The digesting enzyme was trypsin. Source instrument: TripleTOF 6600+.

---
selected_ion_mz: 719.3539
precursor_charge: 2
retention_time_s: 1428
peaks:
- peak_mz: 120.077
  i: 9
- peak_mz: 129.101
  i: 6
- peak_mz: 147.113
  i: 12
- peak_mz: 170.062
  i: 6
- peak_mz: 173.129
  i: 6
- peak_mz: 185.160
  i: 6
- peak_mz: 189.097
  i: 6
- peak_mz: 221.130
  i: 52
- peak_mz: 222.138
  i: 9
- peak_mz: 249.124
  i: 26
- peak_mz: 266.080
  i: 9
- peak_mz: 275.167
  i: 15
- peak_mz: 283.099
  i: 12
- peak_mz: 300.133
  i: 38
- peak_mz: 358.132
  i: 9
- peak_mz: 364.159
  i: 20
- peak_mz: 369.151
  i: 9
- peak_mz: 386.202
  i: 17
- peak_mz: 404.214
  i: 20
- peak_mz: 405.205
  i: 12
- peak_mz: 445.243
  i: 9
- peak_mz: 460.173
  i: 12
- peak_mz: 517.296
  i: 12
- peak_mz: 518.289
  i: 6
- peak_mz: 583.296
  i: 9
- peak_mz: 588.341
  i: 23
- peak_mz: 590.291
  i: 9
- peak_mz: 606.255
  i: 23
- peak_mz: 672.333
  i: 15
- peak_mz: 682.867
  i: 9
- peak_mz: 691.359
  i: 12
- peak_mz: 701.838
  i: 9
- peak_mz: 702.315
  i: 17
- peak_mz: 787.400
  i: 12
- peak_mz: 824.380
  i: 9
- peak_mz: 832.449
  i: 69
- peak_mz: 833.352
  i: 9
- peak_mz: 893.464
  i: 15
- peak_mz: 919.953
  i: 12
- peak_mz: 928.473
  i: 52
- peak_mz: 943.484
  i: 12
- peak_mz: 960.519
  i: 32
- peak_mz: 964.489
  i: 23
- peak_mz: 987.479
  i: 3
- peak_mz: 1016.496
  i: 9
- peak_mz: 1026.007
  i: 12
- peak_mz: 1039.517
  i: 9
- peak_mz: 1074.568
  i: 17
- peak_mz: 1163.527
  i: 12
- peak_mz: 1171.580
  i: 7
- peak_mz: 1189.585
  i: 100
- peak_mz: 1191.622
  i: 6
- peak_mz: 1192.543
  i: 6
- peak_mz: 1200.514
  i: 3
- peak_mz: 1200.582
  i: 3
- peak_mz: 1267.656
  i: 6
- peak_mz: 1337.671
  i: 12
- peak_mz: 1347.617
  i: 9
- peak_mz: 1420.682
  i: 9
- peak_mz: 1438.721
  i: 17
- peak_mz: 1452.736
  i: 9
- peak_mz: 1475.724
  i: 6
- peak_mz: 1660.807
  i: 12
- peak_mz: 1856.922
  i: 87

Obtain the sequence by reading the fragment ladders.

The neutral mass calculated from the precursor m/z 719.3539 and charge 2+ is 1436.693 Da.

y ions, from the C-terminus, starting at water plus a proton (19.018):
y1 147.113: +128.095 = K
y2 275.167: +128.054 = Q
y3 404.214: +129.047 = E
y4 517.296: +113.082 = L/I
y5 588.341: +71.045 = A
y7 832.449: +244.108 = tentatively F + P, or L/I + M, or M(+15.99) + P, order unknown
y8 960.519: +128.070 = Q
y9 1074.568: +114.049 = N
y10 1189.585: +115.017 = D
From: last y ion; to: whole peptide (MH+); difference: 248.12 = tentatively F + T, order unknown

For the b series, read from the N-terminus and start from a proton (1.007):
b2 249.124: +248.117 = tentatively F + T, order unknown
b ion 606.255: +357.131 = an open gap
b ion 1163.527: +557.272 = an open gap
Final b -> MH+ less water: 256.16 = tentatively K + Q, order unknown

Together the steps give <gap 248.117>DNQ<gap 244.108>ALEQK, with each open stretch written as its mass. L stands for leucine or isoleucine, which have the same mass.

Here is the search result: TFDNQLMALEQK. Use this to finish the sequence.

TF weighs 248.116, for the gap of 248.117.
LM weighs 244.125, for the gap of 244.108.
Its calculated mass is 1436.697 Da, and the precursor gives 1436.693.

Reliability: 99%
Fragment assignments: y1-18 (129.101), y1 (147.113), a2 (221.130), b2 (249.124), y2 (275.167), y3-18 (386.202), y3 (404.214), y4 (517.296), y5 (588.341), b5 (606.255), b6-17 (702.315), y7 (832.449), b7-17 (833.352), y8-17 (943.484), y8 (960.519), b9-18 (1016.496), y9 (1074.568), b10 (1163.527), y10-18 (1171.580), y10 (1189.585)